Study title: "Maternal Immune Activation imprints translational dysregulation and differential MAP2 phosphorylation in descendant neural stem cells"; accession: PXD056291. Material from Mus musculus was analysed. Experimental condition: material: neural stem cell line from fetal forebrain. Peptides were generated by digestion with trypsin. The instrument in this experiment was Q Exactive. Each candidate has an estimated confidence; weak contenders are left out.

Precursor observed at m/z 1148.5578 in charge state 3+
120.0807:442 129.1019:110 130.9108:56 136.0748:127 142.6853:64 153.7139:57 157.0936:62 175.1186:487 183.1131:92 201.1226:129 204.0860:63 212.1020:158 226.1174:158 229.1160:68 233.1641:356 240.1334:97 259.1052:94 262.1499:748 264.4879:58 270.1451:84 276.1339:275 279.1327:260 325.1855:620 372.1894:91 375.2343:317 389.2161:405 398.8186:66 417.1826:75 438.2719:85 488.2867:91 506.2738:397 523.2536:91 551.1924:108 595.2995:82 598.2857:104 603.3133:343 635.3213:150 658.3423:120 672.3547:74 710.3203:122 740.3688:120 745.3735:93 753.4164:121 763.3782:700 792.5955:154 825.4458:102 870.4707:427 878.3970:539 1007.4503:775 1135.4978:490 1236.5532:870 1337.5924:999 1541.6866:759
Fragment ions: 120.0807: imm. F, 175.1186: y1, 183.1131: internal LS-H2O, 201.1226: internal LS, 229.1160: internal LD, 233.1641: a2, 259.1052: internal SGN, 262.1499: y2, 276.1339: internal FQ, 372.1894: b3-NH3, 375.2343: y3, 389.2161: b3, 488.2867: b4, 506.2738: y4, 635.3213: y5, 745.3735: y6-H2O, 763.3782: y6, 878.3970: y7, 1007.4503: y8, 1135.4978: y9, 1236.5532: y10, 1337.5924: y11, 1541.6866: y13
Candidate: LFQVSTLDAALSGNLSGVEGFTTQEDQEMLSR - 90%
Modifications: none | Molecular formula: C147H235N39O54S | Theoretical neutral mass: 3442.6562 Da | Cleavages seen: 14 of 31 | Species: Mus musculus | Neutral mass: 3442.652 Da | Order not shown by the fragments: L1-Q3, S5-E19, G20-F21